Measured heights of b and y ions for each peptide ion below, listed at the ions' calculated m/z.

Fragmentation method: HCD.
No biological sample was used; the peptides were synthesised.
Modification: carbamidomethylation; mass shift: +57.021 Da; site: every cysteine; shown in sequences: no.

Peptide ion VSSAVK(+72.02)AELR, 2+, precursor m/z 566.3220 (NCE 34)
BEGIN PEAKS
1032.568, 55 = y(9)
945.536, 76 = y(8)
858.504, 36 = y(7)
787.467, 62 = y(6)
688.399, 100 = y(5)
644.361, 1 = b(6)
516.788, 1 = y(9)(2+)
488.283, 52 = y(4)
473.272, 1 = y(8)(2+)
444.245, 2 = b(5)
429.756, 2 = y(7)(2+)
417.246, 13 = y(3)
394.237, 16 = y(6)(2+)
345.177, 14 = b(4)
344.703, 8 = y(5)(2+)
288.203, 24 = y(2)
274.140, 3 = b(3)
187.108, 18 = b(2)
175.119, 20 = y(1)
END PEAKS

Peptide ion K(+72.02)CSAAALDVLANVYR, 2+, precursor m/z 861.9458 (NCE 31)
BEGIN PEAKS
1522.768, 3 = y(14)
1362.738, 92 = y(13)
1275.706, 33 = y(12)
1204.668, 72 = y(11)
1133.631, 59 = y(10)
1062.594, 94 = y(9)
949.510, 51 = y(8)
889.408, 2 = b(8)
834.483, 45 = y(7)
774.381, 6 = b(7)
761.888, 4 = y(14)(2+)
735.415, 37 = y(6)
661.297, 3 = b(6)
643.824, 12 = b(12)(2+)
622.331, 36 = y(5)
590.260, 6 = b(5)
551.294, 35 = y(4)
448.186, 3 = b(3)
437.251, 7 = y(3)
361.154, 19 = b(2)
338.182, 11 = y(2)
175.119, 100 = y(1)
END PEAKS

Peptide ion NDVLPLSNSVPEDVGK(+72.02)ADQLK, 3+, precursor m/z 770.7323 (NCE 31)
BEGIN PEAKS
1457.748, 2 = y(13)
1271.648, 100 = y(11)
1174.595, 6 = y(10)
1098.573, 5 = y(20)(2+)
1045.552, 9 = y(9)
1039.542, 10 = b(10)
991.526, 7 = y(18)(2+)
934.984, 7 = y(17)(2+)
930.525, 11 = y(8)
853.441, 9 = b(8)
831.457, 46 = y(7)
786.399, 3 = y(14)(2+)
774.436, 4 = y(6)
739.398, 15 = b(7)
636.328, 61 = y(11)(2+)
574.320, 17 = y(5)
503.282, 6 = y(4)
465.766, 3 = y(8)(2+)
442.230, 25 = b(4)
416.232, 3 = y(7)(2+)
388.255, 12 = y(3)
329.146, 100 = b(3)
260.197, 15 = y(2)
230.077, 38 = b(2)
147.113, 33 = y(1)
END PEAKS

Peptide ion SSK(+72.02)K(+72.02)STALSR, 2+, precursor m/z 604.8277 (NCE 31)
BEGIN PEAKS
1121.616, 1 = y(9)
1034.584, 11 = y(8)
947.504, 1 = b(8)
834.468, 73 = y(7)
763.383, 1 = b(6)
662.336, 2 = b(5)
634.352, 100 = y(6)
575.304, 5 = b(4)
561.312, 5 = y(9)(2+)
547.320, 26 = y(5)
517.796, 35 = y(8)(2+)
446.272, 15 = y(4)
417.738, 3 = y(7)(2+)
417.714, 1 = b(7)(2+)
375.235, 14 = y(3)
375.187, 20 = b(3)
274.164, 1 = y(5)(2+)
262.151, 21 = y(2)
175.119, 12 = y(1)
175.071, 8 = b(2)
END PEAKS